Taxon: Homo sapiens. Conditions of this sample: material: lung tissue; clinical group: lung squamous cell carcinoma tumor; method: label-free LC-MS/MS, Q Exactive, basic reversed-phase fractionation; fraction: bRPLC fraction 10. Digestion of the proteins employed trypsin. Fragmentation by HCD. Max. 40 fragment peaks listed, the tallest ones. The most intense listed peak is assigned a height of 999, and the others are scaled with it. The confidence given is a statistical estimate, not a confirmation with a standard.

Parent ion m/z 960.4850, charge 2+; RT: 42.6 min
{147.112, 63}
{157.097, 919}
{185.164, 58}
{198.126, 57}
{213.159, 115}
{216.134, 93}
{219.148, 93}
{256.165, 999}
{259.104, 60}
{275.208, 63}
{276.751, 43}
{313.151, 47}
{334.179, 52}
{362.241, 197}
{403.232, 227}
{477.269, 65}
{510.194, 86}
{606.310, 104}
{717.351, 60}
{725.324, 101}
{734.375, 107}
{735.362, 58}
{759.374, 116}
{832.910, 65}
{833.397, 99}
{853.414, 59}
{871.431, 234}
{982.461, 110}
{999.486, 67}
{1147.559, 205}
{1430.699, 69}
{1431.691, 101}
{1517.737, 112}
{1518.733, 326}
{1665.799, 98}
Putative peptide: [+43.0058]-IVFSGNLFQHQEDSKK (99%)
Formula: C85H130N24O27; Calculated mass: 1918.9537 Da; Source protein: Protein Niban 2 (NIBAN2, Q96TA1); Location: 69-84; Neutral mass: 1918.955 Da; Residues the ladder does not order: G5-F8
Fragment assignments: y1 (147.112), b1 (157.097), int SK-H2O (198.126), int SK (216.134), b2 (256.165), int SGN (259.104), y2 (275.208), int VFS (334.179), y3 (362.241), b3 (403.232), y4 (477.269), int HQED (510.194), y5 (606.310), y6-NH3 (717.351), y6 (734.375), y13++ (759.374), y14++ (832.910), y7-H2O (853.414), y7 (871.431), y8-NH3 (982.461), y8 (999.486), y12 (1430.699), y12 isotope (1431.691), y13 (1517.737)